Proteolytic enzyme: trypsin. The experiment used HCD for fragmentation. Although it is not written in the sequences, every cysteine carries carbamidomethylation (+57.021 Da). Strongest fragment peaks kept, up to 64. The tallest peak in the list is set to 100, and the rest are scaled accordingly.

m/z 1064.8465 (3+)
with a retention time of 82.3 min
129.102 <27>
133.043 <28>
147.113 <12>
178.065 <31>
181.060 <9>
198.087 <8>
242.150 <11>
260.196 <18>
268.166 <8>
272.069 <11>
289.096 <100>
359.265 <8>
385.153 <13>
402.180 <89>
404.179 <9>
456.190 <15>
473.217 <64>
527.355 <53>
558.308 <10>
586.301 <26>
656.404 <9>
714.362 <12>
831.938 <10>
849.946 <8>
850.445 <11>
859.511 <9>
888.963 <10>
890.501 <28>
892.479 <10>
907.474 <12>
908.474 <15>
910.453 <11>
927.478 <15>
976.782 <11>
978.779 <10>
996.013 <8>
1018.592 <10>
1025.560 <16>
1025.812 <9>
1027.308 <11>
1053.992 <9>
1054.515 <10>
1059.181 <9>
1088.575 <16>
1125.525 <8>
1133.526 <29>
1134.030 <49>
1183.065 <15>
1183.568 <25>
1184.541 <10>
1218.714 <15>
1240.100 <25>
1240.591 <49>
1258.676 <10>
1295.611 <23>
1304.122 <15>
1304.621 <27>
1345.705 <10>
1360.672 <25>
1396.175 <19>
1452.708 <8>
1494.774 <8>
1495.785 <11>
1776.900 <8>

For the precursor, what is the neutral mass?
3191.518 Da [(m/z − 1.00728) × 3].

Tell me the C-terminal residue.
Lysine (K)

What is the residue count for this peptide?
28 residues long.

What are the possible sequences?
CQLALQNVCDDVDNDDVSLKSFEPAVLK, confident, 99%

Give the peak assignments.
289.096 b2, 402.180 b3, 473.217 b4, 527.355 y5, 1134.030 y20 2+ M+1, 1133.526 y20 2+, 133.043 a1, 890.501 y8, 1304.621 y23 2+ M+1, 129.102 y1-H2O, 586.301 b5, 1360.672 y24 2+, 1183.568 y21 2+ M+1, 1240.100 y22 2+, 1295.611 y23-NH3 2+, 1396.175 y25 2+, 260.196 y2, 1183.065 y21 2+, 1304.122 y23 2+, 1218.714 y11, 456.190 b4-NH3, 927.478 b8, 385.153 b3-NH3, 714.362 b6, 147.113 y1, 242.150 int. QL, 910.453 b8-NH3, 272.069 b2-NH3, 1018.592 y9, 558.308 a5, 888.963 y16 2+, 1059.181 precursor-NH3 3+, 656.404 y6, 268.166 int. PAV, 359.265 y3, 996.013 y18 2+, 1776.900 y16, 1452.708 y26 2+

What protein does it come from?
Alpha-ketoglutarate-dependent dioxygenase FTO (FTO, Q9C0B1), residues 338 to 365.

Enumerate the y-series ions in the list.
y1, y2, y3, y5, y6, y8, y9, y11, y16, y18, y20, y21, y22, y23, y24, y25 and y26.

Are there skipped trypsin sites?
Missed cleavage count: 1; located after K20.

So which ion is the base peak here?
The ion b2 gives the peak at m/z 289.096; it corresponds to the first 2 residues (CQ), charge 1+.